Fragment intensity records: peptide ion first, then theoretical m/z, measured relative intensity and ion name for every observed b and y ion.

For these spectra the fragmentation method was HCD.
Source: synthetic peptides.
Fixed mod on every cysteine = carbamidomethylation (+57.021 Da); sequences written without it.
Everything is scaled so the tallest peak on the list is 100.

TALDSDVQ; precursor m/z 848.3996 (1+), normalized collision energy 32
147.076 71 y1
173.092 96 b2
246.145 59 y2
286.176 47 b3
401.203 80 b4
448.204 15 y4
488.235 16 b5
603.262 100 b6
702.330 28 b7

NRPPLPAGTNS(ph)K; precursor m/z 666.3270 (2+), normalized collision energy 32
147.113 19 y1
271.151 68 b2
578.341 100 b5
746.431 25 b7
754.313 17 y7
803.452 23 b8
904.500 29 b9
1018.543 33 b10
1061.503 12 y10

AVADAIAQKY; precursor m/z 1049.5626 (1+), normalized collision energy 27
171.113 5 b2
242.150 5 b3
310.176 28 y2
357.177 29 b4
428.214 100 b5
438.235 29 y3
509.272 87 y4
541.298 87 b6
612.335 64 b7
622.356 24 y5
693.393 35 y6
740.394 44 b8
808.420 16 y7
868.489 21 b9
879.457 17 y8

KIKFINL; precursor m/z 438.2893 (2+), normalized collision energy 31
132.102 100 y1
242.186 58 b2
246.145 85 y2
359.229 28 y3
370.281 33 b3
506.297 10 y4
517.350 25 b4
630.434 60 b5
634.392 93 y5
744.477 53 b6
747.476 60 y6

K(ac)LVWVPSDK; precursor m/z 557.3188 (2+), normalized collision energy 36
147.113 3 y1
262.140 8 y2
284.197 23 b2
349.172 7 y3
383.265 16 b3
446.225 100 y4
545.293 13 y5
569.345 2 b4
668.413 2 b5
731.372 9 y6
830.441 14 y7
943.525 3 y8

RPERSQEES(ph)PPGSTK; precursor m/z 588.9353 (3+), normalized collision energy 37
147.113 56 y1
248.160 35 y2
254.161 20 b2
270.156 8 b4^2
335.193 16 y3
383.204 15 b3
392.214 10 y4
442.223 24 b7^2
489.267 32 y5
506.744 45 b8^2
586.320 100 y6

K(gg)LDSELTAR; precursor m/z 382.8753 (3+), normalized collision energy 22
174.106 5 y3^2
175.119 9 y1
230.648 10 y4^2
236.132 2 b3^2
246.156 20 y2
279.648 3 b4^2
338.685 3 y6^2
347.204 100 y3
356.229 10 b2
460.288 53 y4
471.256 14 b3
558.288 16 b4
589.330 5 y5
676.362 5 y6
687.331 63 b5
800.415 4 b6

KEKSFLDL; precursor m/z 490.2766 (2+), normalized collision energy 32
132.102 60 y1
247.129 100 y2
258.145 12 b2
310.674 3 b5^2
360.213 5 y3
367.216 9 b6^2
386.240 13 b3
424.729 49 b7^2
473.272 8 b4
620.340 23 b5
722.408 17 y6
733.424 56 b6
848.451 44 b7
851.451 24 y7

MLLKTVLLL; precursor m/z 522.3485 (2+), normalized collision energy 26
132.102 36 y1
245.132 18 b2
245.186 32 y2
358.216 5 b3
400.259 8 b7^2
456.801 4 b8^2
587.359 2 b5
686.427 16 b6
799.511 100 b7
912.595 45 b8

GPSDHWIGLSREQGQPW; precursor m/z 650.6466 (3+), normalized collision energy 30
155.081 1 b2
205.097 10 y1
302.150 100 y2
357.140 2 b4
494.199 7 b5
603.804 2 b11^2
668.326 3 b12^2
680.279 7 b6
732.355 9 b13^2
760.866 15 b14^2
793.363 6 b7
824.895 98 b15^2
850.384 2 b8
963.468 1 b9

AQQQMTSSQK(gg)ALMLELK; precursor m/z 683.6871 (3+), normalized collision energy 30
147.113 29 y1
200.103 99 b2
260.197 53 y2
328.162 18 b3
389.239 31 y3
456.220 17 b4
502.324 39 y4
530.315 24 y8^2
587.261 12 b5
594.344 6 y9^2
633.364 61 y5
637.860 15 y10^2
681.376 20 y11^2
731.900 27 y12^2
746.448 58 y6
797.421 29 y13^2
817.485 100 y7
925.479 14 y15^2
1059.623 37 y8
1274.714 13 y10
1361.746 11 y11
1462.793 14 y12

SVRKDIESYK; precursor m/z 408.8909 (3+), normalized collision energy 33
147.113 94 y1
187.108 12 b2
199.108 5 y3^2
293.669 87 b5^2
310.176 42 y2
343.209 19 b3
350.211 9 b6^2
397.208 55 y3
414.732 10 b7^2
458.248 12 b8^2
471.304 30 b4
519.783 14 y8^2
526.251 44 y4
569.317 23 y9^2
586.331 100 b5
639.335 14 y5
699.415 7 b6
754.362 7 y6
828.457 13 b7
915.489 13 b8

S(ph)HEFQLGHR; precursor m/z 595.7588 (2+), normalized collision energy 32
175.119 35 y1
305.065 19 b2
312.178 7 y2
369.199 32 y3
434.107 7 b3
482.283 25 y4
512.260 16 y8^2
610.342 27 y5
757.410 100 y6
886.453 66 y7

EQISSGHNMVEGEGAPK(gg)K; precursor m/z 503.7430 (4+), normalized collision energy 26
147.113 8 y1
243.655 21 y3^2
258.108 14 b2
279.174 3 y4^2
371.193 3 b3
372.206 4 y6^2
389.251 5 y2
400.717 5 y7^2
465.238 8 y8^2
486.303 100 y3
492.714 5 b9^2
518.916 3 y14^3
542.248 9 b10^2
547.927 8 y15^3
557.341 14 y4
580.292 5 y10^2
606.769 9 b11^2
614.362 41 y5
635.280 10 b12^2
699.801 4 b13^2
728.312 12 b14^2
743.405 7 y6
800.426 11 y7
821.386 7 y15^2
929.469 6 y8
1083.489 3 b10
1212.531 2 b11